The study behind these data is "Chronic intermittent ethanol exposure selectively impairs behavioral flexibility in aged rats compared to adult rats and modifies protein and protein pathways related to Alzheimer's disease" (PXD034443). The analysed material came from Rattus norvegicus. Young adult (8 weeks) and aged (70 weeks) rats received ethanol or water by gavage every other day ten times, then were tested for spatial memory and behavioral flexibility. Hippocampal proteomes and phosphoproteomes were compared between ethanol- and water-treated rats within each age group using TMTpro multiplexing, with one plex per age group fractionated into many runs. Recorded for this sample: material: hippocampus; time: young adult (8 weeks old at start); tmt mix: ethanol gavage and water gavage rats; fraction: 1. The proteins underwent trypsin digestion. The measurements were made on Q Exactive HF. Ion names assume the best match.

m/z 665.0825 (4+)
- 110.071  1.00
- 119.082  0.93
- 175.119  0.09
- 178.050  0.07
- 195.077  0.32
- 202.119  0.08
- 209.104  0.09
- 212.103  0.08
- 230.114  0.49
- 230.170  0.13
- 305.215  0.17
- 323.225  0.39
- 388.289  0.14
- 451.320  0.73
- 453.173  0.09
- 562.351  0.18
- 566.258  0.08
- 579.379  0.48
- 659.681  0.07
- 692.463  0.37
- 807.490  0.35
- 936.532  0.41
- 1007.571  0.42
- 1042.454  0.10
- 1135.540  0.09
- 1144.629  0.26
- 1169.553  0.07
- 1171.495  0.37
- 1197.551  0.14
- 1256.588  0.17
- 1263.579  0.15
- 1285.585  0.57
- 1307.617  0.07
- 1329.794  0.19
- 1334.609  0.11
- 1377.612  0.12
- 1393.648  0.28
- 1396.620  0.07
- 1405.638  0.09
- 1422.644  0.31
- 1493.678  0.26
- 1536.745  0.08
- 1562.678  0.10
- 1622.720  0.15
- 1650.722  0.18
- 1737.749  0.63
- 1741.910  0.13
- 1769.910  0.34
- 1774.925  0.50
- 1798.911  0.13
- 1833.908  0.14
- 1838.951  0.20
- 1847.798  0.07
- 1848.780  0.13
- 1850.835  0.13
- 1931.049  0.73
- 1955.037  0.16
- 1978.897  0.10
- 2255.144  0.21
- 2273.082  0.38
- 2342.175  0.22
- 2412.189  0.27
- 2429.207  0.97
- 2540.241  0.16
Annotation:
451.320: y1 +K[+304.2071]
579.379: y2 +Q
692.463: y3 +L
807.490: y4 +D
936.532: y5 +E
1007.571: y6 +A
1144.629: y7 +H
230.114: b2 +TQ
1850.835: b17
562.351: y2-NH3
212.103: b2-H2O
202.119: a2
453.173: int. HAED
110.071: immonium H
305.215: tag ion
Best match: TQSSGQDGRPQEELHAEDLQK[+304.2071] [90%]
Modifications: a TMTpro tag on K21 | Formula: C103[13C]7H178N32[15N]2O42 | Theoretical neutral mass: 2656.3013 Da | Matched intensity: 31%